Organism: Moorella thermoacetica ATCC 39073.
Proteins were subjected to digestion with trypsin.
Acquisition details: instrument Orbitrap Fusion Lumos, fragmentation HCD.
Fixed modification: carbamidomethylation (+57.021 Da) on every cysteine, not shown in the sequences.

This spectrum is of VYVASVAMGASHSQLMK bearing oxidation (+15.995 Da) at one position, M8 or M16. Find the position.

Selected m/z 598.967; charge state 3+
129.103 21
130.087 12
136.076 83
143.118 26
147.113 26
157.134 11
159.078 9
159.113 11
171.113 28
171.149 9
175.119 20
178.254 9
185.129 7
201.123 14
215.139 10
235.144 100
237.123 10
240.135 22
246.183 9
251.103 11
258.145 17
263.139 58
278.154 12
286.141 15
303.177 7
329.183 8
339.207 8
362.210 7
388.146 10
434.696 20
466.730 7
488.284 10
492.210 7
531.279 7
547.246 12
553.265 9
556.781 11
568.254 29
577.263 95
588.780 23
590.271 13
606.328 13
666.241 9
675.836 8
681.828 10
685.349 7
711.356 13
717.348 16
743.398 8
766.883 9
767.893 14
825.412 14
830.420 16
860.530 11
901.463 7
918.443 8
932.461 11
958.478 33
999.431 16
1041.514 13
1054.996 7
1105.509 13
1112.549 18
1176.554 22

A modification at M8 accounts for y5 at 606.328, y7 at 830.420 and y9 at 958.478, whereas one at M16 does not. VYVASVAM[Oxidation]GASHSQLMK, modified at M8.

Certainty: 99%
Peak assignments: 235.144: a2, 136.076: imm(Y), 263.139: b2, 958.478: y9, 171.113: int VA, 143.118: int VA-28, 147.113: y1, 588.780: y11^2, 1176.554: y11, 240.135: int VAS-18, 129.103: y1-18, 1112.549: y11-64, 258.145: int VAS, 830.420: y7, 717.348: y14^2, 1041.514: y10-64, 1105.509: y10, 606.328: y5, 130.087: y1-17, 278.154: y2, 556.781: y11-64^2, 681.828: y13^2, 553.265: y10^2, 766.883: y15^2, 159.078: int AS, 329.183: int SQL, 362.210: b3, 901.463: y8, 685.349: y14-64^2